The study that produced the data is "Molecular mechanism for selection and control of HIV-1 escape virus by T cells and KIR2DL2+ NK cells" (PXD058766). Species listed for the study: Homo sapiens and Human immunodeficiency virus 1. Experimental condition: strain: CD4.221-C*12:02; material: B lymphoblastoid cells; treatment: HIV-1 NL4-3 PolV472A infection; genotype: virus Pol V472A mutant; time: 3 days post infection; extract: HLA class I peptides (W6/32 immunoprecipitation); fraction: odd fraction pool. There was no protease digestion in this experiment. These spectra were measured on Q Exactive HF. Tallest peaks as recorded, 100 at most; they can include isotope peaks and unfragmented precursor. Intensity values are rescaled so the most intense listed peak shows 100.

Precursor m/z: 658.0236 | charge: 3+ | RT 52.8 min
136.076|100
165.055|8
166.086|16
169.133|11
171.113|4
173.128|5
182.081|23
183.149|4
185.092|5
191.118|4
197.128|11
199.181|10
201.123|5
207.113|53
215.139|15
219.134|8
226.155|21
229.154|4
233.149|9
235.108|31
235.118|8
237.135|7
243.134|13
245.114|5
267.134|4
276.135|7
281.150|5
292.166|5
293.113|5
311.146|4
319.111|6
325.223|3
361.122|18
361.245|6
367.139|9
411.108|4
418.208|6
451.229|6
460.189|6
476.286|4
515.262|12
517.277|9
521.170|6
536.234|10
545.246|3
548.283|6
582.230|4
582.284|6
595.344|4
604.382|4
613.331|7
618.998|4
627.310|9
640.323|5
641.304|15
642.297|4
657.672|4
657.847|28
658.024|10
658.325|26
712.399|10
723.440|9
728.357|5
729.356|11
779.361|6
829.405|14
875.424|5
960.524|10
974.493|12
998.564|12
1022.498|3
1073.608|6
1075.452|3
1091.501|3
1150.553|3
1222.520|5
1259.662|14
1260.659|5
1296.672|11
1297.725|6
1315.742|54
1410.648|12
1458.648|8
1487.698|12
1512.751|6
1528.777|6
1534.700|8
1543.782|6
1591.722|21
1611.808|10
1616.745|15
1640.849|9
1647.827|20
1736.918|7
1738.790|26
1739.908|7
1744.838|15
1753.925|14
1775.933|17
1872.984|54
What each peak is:
136.076,immonium Y
169.133,a2
197.128,b2
215.139,y2-18
233.149,y2
325.223,b3
361.245,y3
476.286,internal AYKL
595.344,y5
613.331,b6
658.024,prec^3
712.399,b7
723.440,y6
974.493,b9
998.564,y8
1543.782,y13-17
1611.808,b14
1647.827,y14
1739.908,b15
1775.933,y15
1872.984,y16
Likeliest peptide: VPKSNSVFDFQKAYKLT (0.99)
PTMs: none; Molecular formula: C92H142N22O26; Calculated monoisotopic mass: 1971.0466 Da; Error: +1.2 ppm; Protein: Deoxyribonuclease gamma (DNASE1L3, Q13609); Location: 248-264; Species: Homo sapiens; Order taken from the database: S4-S6, F8-D9, F10-Q11, A13-Y14, L16-T17